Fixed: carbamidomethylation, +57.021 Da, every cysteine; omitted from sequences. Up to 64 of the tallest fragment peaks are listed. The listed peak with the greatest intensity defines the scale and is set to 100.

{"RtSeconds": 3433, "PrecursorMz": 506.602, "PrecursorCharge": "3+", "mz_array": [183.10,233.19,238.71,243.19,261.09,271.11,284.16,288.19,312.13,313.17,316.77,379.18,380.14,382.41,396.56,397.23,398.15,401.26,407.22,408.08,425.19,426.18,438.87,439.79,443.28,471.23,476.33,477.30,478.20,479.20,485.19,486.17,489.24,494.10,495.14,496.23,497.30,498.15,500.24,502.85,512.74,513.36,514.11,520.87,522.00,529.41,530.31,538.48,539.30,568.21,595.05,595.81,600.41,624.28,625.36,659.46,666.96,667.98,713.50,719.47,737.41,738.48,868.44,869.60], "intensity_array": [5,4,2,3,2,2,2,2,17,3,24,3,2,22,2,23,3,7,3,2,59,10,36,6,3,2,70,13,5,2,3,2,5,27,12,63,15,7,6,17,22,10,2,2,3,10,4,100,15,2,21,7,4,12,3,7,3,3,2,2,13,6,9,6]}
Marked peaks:
mz,ion
379.18,y3 +FGR
476.33,y4 +P
238.71,y4 2+
316.77,y5 2+ +R
382.41,y6 2+ +M
438.87,y7 2+ +L
502.85,y8 2+ +Q
538.48,y9 2+ +A
595.05,y10 2+ +L
397.23,y10 3+
659.46,y11 2+ +E
443.28,b4
522.00,b9 2+
183.10,b2-H2O
312.13,b3-H2O
425.19,b4-H2O
496.23,b5-H2O
624.28,b6-H2O
737.41,b7-H2O
868.44,b8-H2O
512.74,b9-H2O 2+
426.18,b4-H2O isotope
477.30,y4 isotope
497.30,b5-H2O isotope
625.36,b6-H2O isotope
738.48,b7-H2O isotope
869.60,b8-H2O isotope
Best hit: EAELAQLMRPFGR
Estimated probability: 99%
PTMs: none; Theoretical neutral mass: 1516.7820 Da; Explained intensity: 77%; Observed mass: 1516.784 Da

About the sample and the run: Sample organism: Cutibacterium granulosum DSM 20700. Protein digestion was performed with trypsin. Spectra were acquired by CID fragmentation; the instrument was Orbitrap Fusion Lumos. Fragments were measured at unit resolution, so match them within 0.5 m/z.